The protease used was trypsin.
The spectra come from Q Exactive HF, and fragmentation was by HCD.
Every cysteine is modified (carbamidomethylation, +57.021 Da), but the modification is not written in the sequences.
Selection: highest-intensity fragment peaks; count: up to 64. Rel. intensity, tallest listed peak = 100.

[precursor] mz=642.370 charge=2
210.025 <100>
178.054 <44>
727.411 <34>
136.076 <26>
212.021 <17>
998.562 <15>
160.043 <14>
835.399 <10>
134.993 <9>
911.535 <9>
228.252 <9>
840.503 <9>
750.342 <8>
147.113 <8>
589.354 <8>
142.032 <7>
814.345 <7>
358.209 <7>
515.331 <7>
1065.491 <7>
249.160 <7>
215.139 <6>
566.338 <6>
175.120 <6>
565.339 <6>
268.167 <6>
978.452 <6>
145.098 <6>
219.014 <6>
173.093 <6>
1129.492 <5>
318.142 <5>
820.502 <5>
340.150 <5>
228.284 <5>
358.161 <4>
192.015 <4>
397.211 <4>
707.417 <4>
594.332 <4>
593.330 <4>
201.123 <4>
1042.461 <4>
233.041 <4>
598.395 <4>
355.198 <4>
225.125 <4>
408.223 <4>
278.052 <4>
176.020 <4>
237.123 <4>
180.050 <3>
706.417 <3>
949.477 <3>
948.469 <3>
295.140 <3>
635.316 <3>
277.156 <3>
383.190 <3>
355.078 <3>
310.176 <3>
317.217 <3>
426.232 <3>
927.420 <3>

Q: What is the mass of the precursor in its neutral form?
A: The calculation (m/z − 1.00728) × 2 returns 1282.725 Da.

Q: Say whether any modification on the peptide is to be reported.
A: No modifications to list.

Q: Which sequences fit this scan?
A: ATISALPDAVVAR, confident, 99%

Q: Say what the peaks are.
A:
145.098	a2
173.093	b2
175.120	y1
268.167	b3-H2O
355.198	b4-H2O
426.232	b5-H2O
515.331	y5
727.411	y7
840.503	y8
911.535	y9
998.562	y10

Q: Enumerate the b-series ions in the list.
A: b2.

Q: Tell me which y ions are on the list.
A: y1, y5, y7, y8, y9 and y10.

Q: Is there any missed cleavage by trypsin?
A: Zero.